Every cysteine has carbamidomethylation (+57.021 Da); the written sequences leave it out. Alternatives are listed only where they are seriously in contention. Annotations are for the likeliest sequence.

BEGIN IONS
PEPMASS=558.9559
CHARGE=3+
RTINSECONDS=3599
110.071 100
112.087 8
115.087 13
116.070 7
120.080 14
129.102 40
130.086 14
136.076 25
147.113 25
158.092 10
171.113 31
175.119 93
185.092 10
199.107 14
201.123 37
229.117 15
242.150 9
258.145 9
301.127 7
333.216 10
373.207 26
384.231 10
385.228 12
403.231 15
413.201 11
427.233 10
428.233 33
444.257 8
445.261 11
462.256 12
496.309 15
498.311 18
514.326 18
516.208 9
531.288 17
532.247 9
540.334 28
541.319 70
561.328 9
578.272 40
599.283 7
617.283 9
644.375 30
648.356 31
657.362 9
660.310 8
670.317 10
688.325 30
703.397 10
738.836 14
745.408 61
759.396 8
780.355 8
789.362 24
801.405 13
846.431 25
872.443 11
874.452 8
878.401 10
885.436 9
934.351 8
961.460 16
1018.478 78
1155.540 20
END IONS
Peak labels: y1 at 147.113 | y3 at 333.216 | y4 at 462.256 | y5 at 561.328 | y6 at 648.356 | y7 at 745.408 | y7^2 at 373.207 | y8 at 874.452 | b7 at 617.283 | b8 at 688.325 | b9 at 801.405 | y1-18 at 129.102 | y1-17 at 130.086 | b4-17^2 at 185.092 | b7-18 at 599.283 | b8-18 at 670.317 | a2 at 115.087 | internal-EPSV at 413.201
Candidates, best first:
  AADKSGSALEPSVESVK, 99%
Elemental formula: C70H119N19O28
Mass error: -0.8 ppm
Intensity explained: 26%
Cleavages seen: 9 of 16
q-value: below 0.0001
From protein: Protein phosphatase 1B (Ppm1b, P36993)
Protein positions: 87-103
Observed mass: 1673.846 Da
Residues the ladder does not order: A1-S7, S15-V16

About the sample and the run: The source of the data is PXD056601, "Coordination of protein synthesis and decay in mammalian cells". The sample is from Mus musculus. The proteins had been digested by trypsin. Note that the data were acquired on Orbitrap Exploris 480 with HCD fragmentation.